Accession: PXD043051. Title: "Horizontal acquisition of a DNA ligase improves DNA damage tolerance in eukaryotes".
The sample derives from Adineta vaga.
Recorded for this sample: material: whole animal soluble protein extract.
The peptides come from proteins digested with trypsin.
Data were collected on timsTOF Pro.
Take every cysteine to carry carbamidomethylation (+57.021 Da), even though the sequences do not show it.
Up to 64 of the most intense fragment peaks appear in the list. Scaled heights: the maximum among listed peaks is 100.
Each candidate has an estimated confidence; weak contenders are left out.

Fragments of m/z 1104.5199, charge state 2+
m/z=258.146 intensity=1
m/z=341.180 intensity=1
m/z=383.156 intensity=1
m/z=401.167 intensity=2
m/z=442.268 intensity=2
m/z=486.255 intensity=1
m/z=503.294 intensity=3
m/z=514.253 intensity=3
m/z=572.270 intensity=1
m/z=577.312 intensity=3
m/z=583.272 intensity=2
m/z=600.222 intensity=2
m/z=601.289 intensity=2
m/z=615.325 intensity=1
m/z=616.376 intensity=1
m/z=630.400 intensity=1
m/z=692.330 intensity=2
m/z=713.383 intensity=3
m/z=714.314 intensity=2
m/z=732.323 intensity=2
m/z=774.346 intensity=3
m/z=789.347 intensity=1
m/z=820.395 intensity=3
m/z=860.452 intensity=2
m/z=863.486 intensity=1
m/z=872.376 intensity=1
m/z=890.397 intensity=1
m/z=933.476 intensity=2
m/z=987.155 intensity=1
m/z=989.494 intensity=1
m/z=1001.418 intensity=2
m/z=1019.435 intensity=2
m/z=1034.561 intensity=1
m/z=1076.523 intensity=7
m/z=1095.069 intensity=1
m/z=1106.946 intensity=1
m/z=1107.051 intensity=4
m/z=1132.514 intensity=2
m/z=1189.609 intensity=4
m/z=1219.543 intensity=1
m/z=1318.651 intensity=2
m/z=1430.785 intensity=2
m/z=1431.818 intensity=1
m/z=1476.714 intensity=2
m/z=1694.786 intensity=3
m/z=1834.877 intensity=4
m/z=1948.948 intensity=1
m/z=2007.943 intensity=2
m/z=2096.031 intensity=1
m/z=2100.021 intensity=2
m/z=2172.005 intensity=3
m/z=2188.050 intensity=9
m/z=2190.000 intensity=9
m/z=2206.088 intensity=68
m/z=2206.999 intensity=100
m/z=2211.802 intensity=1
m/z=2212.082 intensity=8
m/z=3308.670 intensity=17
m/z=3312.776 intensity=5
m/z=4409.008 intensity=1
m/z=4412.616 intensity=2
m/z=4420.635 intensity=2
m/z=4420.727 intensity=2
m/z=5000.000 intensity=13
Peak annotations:
| m/z | ion |
|---|---|
| 503.29 | y4 |
| 616.38 | y5 |
| 860.45 | y7 |
| 989.49 | y8 |
| 1076.52 | y9 |
| 1189.61 | y10 |
| 1318.65 | y11 |
| 1476.71 | y13 |
| 1694.79 | y15 |
| 2007.94 | y18 |
| 401.17 | b4 |
| 514.25 | b5 |
| 601.29 | b6 |
| 732.32 | b7 |
| 789.35 | b8 |
| 890.40 | b9 |
| 1019.44 | b10 |
| 1132.51 | b11 |
| 1219.54 | b12 |
| 713.38 | y6-18 |
| 383.16 | b4-18 |
| 583.27 | b6-18 |
| 714.31 | b7-18 |
| 872.38 | b9-18 |
| 1001.42 | b10-18 |
| 486.26 | a5 |
Candidate sequences:
1) EAAEISMGTEISEEDITNIR	0.99
Mods: none
Precursor mass error: -0.5 ppm
Explained intensity: 17%
Bond coverage: 13 of 19
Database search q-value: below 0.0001
Neutral mass: 2207.025 Da
Order taken from the database: E1-A2, A3-E4, E14-D15, T17-R20